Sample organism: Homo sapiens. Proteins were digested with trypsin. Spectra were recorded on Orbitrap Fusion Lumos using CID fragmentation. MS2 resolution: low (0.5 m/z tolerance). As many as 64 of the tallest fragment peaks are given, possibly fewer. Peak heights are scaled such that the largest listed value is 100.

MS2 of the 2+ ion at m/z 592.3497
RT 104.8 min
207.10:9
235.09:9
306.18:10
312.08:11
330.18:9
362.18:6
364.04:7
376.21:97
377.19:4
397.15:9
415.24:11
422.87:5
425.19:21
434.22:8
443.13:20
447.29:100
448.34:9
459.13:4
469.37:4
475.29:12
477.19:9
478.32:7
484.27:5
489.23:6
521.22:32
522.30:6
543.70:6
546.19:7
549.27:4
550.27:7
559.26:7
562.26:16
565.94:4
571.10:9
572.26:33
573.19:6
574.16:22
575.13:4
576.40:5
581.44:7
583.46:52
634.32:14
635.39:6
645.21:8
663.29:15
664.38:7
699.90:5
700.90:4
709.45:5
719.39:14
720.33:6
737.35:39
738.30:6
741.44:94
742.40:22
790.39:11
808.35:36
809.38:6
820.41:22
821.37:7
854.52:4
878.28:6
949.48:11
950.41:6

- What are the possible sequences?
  {"LDTIFFAK(+229.16)": "very high, 99%"}

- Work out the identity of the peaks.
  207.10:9 [none]
235.09:9 [none]
306.18:10 [none]
312.08:11 [b3-H2O]
330.18:9 [b3]
362.18:6 [none]
364.04:7 [none]
376.21:97 [y1]
377.19:4 [y1 M+1]
397.15:9 [none]
415.24:11 [a4]
422.87:5 [none]
425.19:21 [b4-H2O]
434.22:8 [none]
443.13:20 [b4]
447.29:100 [y2]
448.34:9 [y2 M+1]
459.13:4 [none]
469.37:4 [none]
475.29:12 [none]
477.19:9 [none]
478.32:7 [none]
484.27:5 [none]
489.23:6 [none]
521.22:32 [none]
522.30:6 [none]
543.70:6 [none]
546.19:7 [none]
549.27:4 [none]
550.27:7 [none]
559.26:7 [none]
562.26:16 [a5]
565.94:4 [none]
571.10:9 [none]
572.26:33 [b5-H2O]
573.19:6 [b5-H2O M+1]
574.16:22 [none]
575.13:4 [none]
576.40:5 [y3-H2O]
581.44:7 [none]
583.46:52 [parent-H2O^2+]
634.32:14 [none]
635.39:6 [none]
645.21:8 [none]
663.29:15 [none]
664.38:7 [none]
699.90:5 [none]
700.90:4 [none]
709.45:5 [none]
719.39:14 [b6-H2O]
720.33:6 [b6-H2O M+1]
737.35:39 [b6]
738.30:6 [b6 M+1]
741.44:94 [y4]
742.40:22 [y4 M+1]
790.39:11 [b7-H2O]
808.35:36 [b7]
809.38:6 [b7 M+1]
820.41:22 [none]
821.37:7 [none]
854.52:4 [y5]
878.28:6 [none]
949.48:11 [none]
950.41:6 [none]